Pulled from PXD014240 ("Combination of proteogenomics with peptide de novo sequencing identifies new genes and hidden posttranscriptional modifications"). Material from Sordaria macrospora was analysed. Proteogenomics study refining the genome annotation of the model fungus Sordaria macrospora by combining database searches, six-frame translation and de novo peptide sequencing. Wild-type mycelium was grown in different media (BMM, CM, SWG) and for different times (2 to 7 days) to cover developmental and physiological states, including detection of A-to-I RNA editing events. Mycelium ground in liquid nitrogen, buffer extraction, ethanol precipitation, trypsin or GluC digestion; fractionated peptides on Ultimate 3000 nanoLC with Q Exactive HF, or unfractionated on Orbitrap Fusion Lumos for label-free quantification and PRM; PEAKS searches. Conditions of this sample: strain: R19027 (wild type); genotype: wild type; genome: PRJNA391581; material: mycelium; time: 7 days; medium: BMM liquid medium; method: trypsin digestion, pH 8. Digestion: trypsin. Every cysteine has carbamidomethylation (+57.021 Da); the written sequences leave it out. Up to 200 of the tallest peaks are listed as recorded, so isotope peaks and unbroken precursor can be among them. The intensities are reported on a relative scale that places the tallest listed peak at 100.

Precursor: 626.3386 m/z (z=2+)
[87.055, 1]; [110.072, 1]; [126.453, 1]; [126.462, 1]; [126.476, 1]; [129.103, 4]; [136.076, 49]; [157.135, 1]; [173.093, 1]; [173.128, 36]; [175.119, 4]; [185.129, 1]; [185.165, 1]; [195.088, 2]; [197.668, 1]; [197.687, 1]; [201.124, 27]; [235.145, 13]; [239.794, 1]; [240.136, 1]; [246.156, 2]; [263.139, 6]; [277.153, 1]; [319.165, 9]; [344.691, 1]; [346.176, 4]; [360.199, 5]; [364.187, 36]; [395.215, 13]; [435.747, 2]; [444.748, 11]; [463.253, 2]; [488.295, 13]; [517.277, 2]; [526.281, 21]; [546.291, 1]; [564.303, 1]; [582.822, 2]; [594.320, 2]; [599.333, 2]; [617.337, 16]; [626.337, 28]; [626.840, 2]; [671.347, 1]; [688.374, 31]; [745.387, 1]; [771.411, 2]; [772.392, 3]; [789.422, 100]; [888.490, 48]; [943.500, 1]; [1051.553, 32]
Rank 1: SLYVTAEKNAR - 0.99
Calculated monoisotopic mass: 1250.6619 Da; Precursor error: +0.6 ppm; Matched intensity: 94%; Protein: Dipeptidyl-peptidase V (SMACR_04565, A0A8S9A5Q7); Position in protein: 378-388; Observed mass: 1250.663 Da
What each peak is: 789.422 y7, 136.076 immonium Y, 888.490 y8, 364.187 b3, 173.128 a2, 1051.553 y9, 688.374 y6, 626.337 parent 2+, 201.124 b2, 526.281 y9 2+, 617.337 y5, 235.145 internal-YV-CO, 488.295 y4, 395.215 y7 2+, 444.748 y8 2+, 263.139 internal-YV, 360.199 y3, 175.119 y1, 346.176 b3-H2O, 772.392 y7-NH3, 582.822 y10 2+, 517.277 y9-H2O 2+, 463.253 b4, 771.411 y7-H2O, 435.747 y8-H2O 2+, 246.156 y2, 626.840 parent 2+ isotope, 344.691 y6 2+, 564.303 b5, 671.347 y6-NH3, 277.153 internal-LY, 546.291 b5-H2O, 173.093 internal-TA, 87.055 immonium N